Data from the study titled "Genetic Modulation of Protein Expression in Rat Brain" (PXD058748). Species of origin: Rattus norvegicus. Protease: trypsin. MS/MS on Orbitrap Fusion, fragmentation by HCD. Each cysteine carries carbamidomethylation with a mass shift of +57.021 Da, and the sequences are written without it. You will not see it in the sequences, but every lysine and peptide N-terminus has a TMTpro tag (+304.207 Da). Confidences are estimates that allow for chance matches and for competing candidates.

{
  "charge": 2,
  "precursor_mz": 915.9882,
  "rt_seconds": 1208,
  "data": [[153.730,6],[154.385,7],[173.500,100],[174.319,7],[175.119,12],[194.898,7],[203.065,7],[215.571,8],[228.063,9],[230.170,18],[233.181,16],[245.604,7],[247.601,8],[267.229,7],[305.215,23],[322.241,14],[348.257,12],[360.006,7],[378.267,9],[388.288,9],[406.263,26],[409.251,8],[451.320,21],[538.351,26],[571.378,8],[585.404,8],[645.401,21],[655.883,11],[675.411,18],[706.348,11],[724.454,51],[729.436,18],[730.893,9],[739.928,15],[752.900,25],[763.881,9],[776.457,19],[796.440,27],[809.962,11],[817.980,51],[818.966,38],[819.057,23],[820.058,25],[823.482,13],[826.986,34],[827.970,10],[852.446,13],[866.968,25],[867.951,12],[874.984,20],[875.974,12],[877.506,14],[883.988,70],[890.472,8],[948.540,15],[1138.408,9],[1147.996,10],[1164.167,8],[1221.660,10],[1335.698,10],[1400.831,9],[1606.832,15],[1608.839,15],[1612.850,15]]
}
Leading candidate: TM[Oxidation]GCLATTHSK
Confidence: probable, 90%
PTMs: oxidation on M2
Precursor mass error: -0.3 ppm
Matched intensity: 24%
Backbone bonds with an ion: 8 of 10
Taxon: Rattus norvegicus
Observed mass: 1829.962 Da
Ions assigned: y1 = 451.320, y2 = 538.351, y3 = 675.411, y4 = 776.457, y5 = 877.506, y6 = 948.540, y8 = 1221.660, b1 = 406.263, b4-CH4SO = 706.348, b6-CH4SO = 890.472, a1 = 378.267, precursor-CH4SO 2+ = 883.988, intact tag = 305.215